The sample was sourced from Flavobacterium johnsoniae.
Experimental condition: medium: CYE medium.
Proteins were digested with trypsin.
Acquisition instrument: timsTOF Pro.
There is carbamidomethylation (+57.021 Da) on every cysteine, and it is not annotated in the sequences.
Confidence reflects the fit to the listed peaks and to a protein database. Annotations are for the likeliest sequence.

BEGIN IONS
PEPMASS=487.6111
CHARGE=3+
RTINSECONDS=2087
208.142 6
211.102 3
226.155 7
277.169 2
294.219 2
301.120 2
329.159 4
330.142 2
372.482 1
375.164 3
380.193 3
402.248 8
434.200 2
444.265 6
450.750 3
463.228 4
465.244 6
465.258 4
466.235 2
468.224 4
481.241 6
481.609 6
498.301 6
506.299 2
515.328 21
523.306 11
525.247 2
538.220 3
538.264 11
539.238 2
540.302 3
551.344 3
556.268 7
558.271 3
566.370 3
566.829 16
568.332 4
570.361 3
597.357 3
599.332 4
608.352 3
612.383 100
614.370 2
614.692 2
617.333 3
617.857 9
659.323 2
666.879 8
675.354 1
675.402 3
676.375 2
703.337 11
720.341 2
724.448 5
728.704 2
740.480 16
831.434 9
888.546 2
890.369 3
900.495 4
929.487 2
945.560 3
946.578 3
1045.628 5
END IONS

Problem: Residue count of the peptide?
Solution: Residues: 13.

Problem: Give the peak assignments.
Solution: 402.25 -> y3 +VQR, 515.33 -> y4 +I, 612.38 -> y5 +P, 740.48 -> y6 +K, 1045.63 -> y9 +TGF, 523.31 -> y9 2+, 566.83 -> y10 2+ +S, 666.88 -> y12 2+ +VT, 498.30 -> y4-NH3, 608.35 -> y11-H2O 2+, 556.27 -> b6-H2O, 703.34 -> b7-H2O, 831.43 -> b8-H2O, 929.49 -> b9-NH3, 465.24 -> b9-NH3 2+, 481.61 -> prec-H2O 3+, 226.16 -> int KP

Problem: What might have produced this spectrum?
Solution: QVTSTGFKPIVQR (firm)

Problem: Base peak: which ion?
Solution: Assignment for m/z 612.383: y5, i.e. the last 5 residues (PIVQR), charge 1+.

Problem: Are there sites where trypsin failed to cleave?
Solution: Count: 0.

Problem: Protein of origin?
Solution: TonB-dependent receptor, plug (Fjoh_0928, A5FLE9), residues 67 to 79.

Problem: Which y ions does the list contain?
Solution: y3, y4, y5, y6, y9, y10 and y12.